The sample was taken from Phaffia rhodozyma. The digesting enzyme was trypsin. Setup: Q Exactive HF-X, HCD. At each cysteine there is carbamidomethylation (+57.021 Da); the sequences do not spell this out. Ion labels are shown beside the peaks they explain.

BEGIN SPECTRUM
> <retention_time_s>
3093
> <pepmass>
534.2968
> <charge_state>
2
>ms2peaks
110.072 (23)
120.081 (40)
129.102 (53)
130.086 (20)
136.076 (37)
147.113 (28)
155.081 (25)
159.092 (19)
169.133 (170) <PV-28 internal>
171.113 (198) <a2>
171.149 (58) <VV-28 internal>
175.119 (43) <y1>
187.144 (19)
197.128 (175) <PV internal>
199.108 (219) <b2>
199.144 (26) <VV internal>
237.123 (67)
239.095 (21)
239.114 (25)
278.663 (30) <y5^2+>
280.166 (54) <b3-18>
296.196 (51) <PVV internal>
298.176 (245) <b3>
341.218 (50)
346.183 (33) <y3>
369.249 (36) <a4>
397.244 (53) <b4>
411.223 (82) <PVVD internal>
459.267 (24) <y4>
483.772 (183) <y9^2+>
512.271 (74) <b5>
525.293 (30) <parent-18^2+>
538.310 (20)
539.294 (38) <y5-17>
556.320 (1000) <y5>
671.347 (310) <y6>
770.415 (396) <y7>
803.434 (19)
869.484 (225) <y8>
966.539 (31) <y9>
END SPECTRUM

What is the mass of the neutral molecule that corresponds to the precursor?
1066.579 Da, the result of (m/z minus 1.00728) times 2.

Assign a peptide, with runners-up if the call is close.
TPVVDPLGNR
ID confidence: very high, 99%

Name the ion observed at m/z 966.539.
Peak m/z 966.539 -> y9: the last 9 residues (PVVDPLGNR), charge 1+.

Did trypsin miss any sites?
None present.

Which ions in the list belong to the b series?
b2, b3, b4 and b5.